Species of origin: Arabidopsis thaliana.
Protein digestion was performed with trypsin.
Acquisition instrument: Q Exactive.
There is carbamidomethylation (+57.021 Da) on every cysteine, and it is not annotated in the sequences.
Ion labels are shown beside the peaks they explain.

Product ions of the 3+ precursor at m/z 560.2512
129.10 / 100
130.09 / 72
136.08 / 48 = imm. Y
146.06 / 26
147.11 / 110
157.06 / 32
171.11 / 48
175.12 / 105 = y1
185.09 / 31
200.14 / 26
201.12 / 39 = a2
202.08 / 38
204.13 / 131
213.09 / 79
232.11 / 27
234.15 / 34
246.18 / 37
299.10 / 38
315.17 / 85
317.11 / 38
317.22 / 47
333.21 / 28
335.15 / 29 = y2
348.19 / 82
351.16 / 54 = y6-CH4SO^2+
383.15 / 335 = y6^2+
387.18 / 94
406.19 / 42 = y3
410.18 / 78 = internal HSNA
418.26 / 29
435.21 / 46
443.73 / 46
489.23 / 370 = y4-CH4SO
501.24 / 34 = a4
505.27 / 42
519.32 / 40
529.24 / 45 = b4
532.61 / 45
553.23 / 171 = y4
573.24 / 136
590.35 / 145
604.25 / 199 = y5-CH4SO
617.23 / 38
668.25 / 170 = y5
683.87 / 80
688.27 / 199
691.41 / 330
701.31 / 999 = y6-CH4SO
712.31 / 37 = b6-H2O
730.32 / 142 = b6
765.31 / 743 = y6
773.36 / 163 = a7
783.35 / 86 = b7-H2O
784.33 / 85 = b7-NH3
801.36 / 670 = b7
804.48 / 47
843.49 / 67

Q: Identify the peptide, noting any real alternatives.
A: IDYHSNAIPDM[+15.9949]ACR
ID confidence: confident

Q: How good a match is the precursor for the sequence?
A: From the calculated m/z, 560.2486, an error of +4.7 ppm follows.

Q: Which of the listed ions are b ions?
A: b4, b6 and b7.

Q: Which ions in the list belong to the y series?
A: y1, y2, y3, y4, y5 and y6.

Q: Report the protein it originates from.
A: Threonine synthase 1, chloroplastic (TS1, Q9S7B5), residues 483 to 496; the same sequence is also encoded elsewhere (other genes: 1).